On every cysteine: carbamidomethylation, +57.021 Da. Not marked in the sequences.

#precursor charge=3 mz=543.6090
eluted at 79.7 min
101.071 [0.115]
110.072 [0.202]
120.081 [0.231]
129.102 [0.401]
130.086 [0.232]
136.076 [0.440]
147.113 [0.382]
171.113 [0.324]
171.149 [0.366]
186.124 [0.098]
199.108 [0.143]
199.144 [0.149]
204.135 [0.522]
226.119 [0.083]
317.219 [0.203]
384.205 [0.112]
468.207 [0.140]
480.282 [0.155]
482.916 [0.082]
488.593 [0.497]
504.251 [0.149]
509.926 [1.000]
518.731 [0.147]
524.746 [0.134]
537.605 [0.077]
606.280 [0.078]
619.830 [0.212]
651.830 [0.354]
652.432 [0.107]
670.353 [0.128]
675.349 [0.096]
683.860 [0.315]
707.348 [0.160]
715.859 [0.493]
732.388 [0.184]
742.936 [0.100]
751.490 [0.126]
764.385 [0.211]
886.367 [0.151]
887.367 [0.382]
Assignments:
147.113,y1
204.135,y2
317.219,y3
480.282,y4
651.830,y11(2+)
715.859,y12(2+)
764.385,y13(2+)
509.926,y13(3+)
199.108,b2
518.731,b9(2+)
129.102,y1-H2O
130.086,y1-NH3
186.124,y2-H2O
619.830,y11-CH4SO(2+)
683.860,y12-CH4SO(2+)
707.348,y12-NH3(2+)
732.388,y13-CH4SO(2+)
171.113,a2
537.605,precursor-H2O(3+)
226.119,int PQ
101.071,imm. Q
136.076,imm. Y
Match: TPQGREYGM(+15.99)IYLGK (confidence 99%)
Modified residues: oxidation on M9; Theoretical neutral mass: 1627.8028 Da; Precursor error: +1.4 ppm; Bond coverage: 8 of 13; Source protein: Staphylococcal nuclease domain-containing protein 1 (SND1, Q7KZF4); Species: Homo sapiens; Precursor neutral mass: 1627.805 Da; Order not fixed by the main ion series: G4-M9

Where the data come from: Source species: Homo sapiens. Conditions of this sample: method: Q Exactive, LC-MS/MS. Digest: trypsin. Fragmentation method: HCD.